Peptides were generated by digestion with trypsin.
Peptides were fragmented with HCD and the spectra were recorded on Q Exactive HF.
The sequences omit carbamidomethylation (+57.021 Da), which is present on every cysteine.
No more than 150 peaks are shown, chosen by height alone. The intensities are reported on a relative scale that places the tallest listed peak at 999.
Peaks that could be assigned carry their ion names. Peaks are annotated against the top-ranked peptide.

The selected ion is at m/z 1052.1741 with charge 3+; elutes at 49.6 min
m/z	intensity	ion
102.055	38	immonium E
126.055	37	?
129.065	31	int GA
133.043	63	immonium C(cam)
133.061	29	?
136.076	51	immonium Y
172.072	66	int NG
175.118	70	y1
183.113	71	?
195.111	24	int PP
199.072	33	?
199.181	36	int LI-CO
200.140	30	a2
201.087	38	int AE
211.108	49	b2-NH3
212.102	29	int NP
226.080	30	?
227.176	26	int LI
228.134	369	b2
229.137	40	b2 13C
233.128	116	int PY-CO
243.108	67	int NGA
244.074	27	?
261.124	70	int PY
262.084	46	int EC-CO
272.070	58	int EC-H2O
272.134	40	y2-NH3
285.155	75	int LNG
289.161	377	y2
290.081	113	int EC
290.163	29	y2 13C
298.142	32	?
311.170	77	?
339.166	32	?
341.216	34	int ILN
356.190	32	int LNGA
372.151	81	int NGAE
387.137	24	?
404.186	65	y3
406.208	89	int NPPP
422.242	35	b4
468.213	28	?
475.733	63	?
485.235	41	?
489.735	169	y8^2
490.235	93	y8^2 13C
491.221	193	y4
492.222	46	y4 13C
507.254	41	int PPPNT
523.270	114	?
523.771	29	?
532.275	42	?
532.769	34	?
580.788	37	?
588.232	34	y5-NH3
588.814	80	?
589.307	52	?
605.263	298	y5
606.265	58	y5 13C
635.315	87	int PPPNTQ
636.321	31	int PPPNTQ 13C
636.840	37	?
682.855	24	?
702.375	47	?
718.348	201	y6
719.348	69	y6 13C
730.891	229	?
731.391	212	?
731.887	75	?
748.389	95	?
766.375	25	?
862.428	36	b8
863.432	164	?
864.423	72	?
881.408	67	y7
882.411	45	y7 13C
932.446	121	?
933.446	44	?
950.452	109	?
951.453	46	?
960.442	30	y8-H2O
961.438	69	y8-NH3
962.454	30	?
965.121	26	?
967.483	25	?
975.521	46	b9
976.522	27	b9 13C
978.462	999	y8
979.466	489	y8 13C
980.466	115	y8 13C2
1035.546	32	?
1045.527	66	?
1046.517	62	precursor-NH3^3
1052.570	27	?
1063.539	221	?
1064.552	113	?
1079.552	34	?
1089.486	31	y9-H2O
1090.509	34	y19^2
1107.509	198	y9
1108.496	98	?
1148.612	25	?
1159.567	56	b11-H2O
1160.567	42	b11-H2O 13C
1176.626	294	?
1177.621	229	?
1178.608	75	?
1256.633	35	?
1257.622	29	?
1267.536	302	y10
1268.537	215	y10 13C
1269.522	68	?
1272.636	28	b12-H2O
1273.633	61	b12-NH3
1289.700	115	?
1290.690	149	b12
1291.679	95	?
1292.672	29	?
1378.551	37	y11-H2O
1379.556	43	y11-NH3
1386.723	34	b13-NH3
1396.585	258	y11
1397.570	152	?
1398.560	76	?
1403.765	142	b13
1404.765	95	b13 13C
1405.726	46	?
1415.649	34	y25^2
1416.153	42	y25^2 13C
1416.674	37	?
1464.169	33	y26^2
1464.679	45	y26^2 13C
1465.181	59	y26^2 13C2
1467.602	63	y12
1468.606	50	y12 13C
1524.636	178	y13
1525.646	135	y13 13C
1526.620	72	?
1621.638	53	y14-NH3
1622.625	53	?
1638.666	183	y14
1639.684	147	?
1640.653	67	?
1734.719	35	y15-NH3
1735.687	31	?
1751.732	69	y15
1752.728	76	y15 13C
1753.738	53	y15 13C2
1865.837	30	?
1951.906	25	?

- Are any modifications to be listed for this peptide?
  The answer is no.

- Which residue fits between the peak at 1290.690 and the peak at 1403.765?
  The match is leucine or isoleucine (L/I): gap 113.075, residue mass 113.084.

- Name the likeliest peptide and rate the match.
  1. LNPPPNTQLDSLILNGAECEPYLNSDNR	almost certain

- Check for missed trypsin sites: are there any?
  None were missed.

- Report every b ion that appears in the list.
  b2, b4, b8, b9, b12 and b13.

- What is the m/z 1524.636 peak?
  m/z 1524.636, ion y13, the last 13 residues (GAECEPYLNSDNR), charge 1+.

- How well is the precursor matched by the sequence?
  The m/z calculates to 1052.1752, so the error is -1.0 ppm.